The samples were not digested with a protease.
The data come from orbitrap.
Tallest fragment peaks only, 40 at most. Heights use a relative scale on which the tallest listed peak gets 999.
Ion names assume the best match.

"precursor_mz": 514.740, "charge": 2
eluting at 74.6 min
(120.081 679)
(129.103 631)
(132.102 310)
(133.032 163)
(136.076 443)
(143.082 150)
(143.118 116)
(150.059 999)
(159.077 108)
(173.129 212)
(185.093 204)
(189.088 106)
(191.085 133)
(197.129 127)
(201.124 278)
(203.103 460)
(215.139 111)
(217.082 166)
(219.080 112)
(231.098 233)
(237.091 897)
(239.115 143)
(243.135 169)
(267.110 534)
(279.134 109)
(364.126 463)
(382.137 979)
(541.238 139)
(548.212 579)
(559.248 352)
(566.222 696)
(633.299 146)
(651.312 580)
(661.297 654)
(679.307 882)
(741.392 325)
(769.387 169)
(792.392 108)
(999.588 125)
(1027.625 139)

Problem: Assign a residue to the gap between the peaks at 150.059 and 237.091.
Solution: Spacing 87.032 -> serine (S), residue mass 87.032.

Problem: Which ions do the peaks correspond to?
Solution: y1 150.059, y2 237.091, b2 267.110, b3 382.137, b5 566.222, b6 679.307, b7 792.392, y2-H2O 219.080, b3-H2O 364.126, b5-H2O 548.212, b6-H2O 661.297, a2 239.115, a6 651.312, int(SI-CO) 173.129, int(PS) 185.093, int(SI) 201.124

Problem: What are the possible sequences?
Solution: HEDPSIISM, 99%

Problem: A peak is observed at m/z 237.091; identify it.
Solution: It is y2 at m/z 237.091: the last 2 residues (SM), charge 1+.

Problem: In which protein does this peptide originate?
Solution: Nucleolar protein 8 (NOL8, Q76FK4), residues 605 to 613.

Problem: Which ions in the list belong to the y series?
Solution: y1 and y2.

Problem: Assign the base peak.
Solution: At m/z 150.059: y1, corresponding to the last residue (M), charge 1+.